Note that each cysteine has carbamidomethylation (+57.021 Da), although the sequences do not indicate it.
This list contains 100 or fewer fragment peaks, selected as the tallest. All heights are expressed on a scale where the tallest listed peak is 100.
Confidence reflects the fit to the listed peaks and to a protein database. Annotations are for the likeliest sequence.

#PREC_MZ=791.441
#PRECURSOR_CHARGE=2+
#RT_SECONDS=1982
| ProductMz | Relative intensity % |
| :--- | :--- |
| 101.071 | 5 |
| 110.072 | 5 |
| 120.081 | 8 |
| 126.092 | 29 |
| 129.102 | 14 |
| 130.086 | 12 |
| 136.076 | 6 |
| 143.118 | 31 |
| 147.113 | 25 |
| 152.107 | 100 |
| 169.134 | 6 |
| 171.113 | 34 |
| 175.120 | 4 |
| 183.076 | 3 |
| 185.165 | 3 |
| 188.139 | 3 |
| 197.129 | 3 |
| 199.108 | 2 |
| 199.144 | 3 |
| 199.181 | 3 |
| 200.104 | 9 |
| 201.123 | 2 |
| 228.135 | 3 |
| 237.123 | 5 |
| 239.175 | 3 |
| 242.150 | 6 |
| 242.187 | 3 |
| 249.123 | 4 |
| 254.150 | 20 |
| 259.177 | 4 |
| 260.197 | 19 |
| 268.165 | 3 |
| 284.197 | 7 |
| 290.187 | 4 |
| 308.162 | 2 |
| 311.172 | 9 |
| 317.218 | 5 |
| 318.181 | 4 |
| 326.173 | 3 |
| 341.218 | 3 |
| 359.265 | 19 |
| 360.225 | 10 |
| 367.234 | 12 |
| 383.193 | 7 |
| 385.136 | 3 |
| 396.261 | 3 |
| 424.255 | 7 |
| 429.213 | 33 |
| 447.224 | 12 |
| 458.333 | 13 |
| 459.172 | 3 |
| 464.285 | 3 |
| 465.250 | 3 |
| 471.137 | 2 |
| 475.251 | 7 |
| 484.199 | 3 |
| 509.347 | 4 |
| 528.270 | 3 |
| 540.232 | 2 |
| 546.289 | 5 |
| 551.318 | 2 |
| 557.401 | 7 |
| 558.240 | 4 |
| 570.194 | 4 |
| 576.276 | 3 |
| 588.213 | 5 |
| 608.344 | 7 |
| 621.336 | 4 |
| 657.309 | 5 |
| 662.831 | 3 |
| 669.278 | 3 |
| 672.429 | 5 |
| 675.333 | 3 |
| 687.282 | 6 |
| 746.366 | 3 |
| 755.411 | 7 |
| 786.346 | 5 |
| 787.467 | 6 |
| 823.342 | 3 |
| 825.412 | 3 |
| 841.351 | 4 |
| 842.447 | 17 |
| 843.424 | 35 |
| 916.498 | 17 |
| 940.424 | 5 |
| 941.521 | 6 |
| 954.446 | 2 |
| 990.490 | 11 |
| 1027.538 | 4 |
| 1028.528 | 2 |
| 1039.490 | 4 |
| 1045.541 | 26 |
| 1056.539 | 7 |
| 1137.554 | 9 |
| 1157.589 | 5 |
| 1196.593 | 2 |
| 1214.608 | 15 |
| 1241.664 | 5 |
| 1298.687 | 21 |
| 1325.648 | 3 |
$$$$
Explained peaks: y1 147.113; y2 260.197; y3 359.265; y4 458.333; y5 557.401; y6 672.429; y8 916.498; y9 1045.541; y10 1241.664; y10 2+ 621.336; y11 1298.687; b2 171.113; b3 284.197; b4 341.218; y1-H2O 129.102; y1-NH3 130.086; y2-H2O 242.187; y9-H2O 1027.538; a2 143.118; IGK(cr) internal 367.234; GK(cr)E internal 383.193; EDDV internal 459.172
Sequences that fit:
- GLIGK(cr)EEDDVVVIK (99%)
Modified residues: crotonylation on K5; Chemical formula: C71H120N16O24; Theoretical neutral mass: 1580.8661 Da; Protein match: Transcription elongation factor GreA (greA, P0A6W7); Protein positions: 129-142; Measured neutral mass: 1580.867 Da
Apparently also in the isolation window: GLAQGTDVSFGSFGLK (2+, m/z 792.41): b3 242.150; y3 317.218; y4 464.285; y5 551.318; y6 608.344; y7 755.411; y10 1056.539; y11 1157.589; y12 1214.608

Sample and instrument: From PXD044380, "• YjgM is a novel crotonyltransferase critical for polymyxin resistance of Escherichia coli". Sample organism: Escherichia coli. Recorded for this sample: material: whole-cell protein; genotype: wild type; extract: crotonyl-lysine peptide enrichment. Proteolytic enzyme: trypsin. Instrument: Q Exactive (fragmentation by HCD).